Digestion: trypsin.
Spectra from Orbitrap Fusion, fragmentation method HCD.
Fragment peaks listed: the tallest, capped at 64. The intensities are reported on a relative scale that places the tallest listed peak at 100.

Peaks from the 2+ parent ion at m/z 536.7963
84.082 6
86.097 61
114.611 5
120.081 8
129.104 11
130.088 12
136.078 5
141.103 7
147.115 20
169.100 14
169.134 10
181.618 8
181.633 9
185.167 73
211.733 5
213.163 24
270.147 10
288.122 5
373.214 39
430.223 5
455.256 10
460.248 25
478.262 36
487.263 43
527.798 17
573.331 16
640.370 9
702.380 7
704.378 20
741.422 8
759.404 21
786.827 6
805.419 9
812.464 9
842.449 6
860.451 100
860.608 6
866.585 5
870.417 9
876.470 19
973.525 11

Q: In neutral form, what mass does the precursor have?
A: A neutral mass of 1071.578 Da follows from (m/z − 1.00728) × 2.

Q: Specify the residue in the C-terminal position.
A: That is lysine (K).

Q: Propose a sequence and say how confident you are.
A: {"VLTGEISPEK": 0.99}

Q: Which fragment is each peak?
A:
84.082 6 imm K-NH3
86.097 61 imm L/I
114.611 5 n/a
120.081 8 n/a
129.104 11 y1-H2O
130.088 12 y1-NH3
136.078 5 n/a
141.103 7 n/a
147.115 20 y1
169.100 14 n/a
169.134 10 n/a
181.618 8 n/a
181.633 9 n/a
185.167 73 a2
211.733 5 n/a
213.163 24 b2
270.147 10 n/a
288.122 5 TGE internal
373.214 39 y3
430.223 5 n/a
455.256 10 n/a
460.248 25 y4
478.262 36 y9-H2O++
487.263 43 y9++
527.798 17 parent-H2O++
573.331 16 y5
640.370 9 n/a
702.380 7 y6
704.378 20 n/a
741.422 8 n/a
759.404 21 y7
786.827 6 n/a
805.419 9 n/a
812.464 9 n/a
842.449 6 y8-H2O
860.451 100 y8
860.608 6 n/a
866.585 5 n/a
870.417 9 n/a
876.470 19 n/a
973.525 11 y9

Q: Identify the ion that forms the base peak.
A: m/z 860.451, ion y8, the last 8 residues (TGEISPEK), charge 1+.

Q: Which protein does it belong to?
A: Transcription elongation factor TFIIS (TFIIS, Q9ZVH8), residues 287 to 296.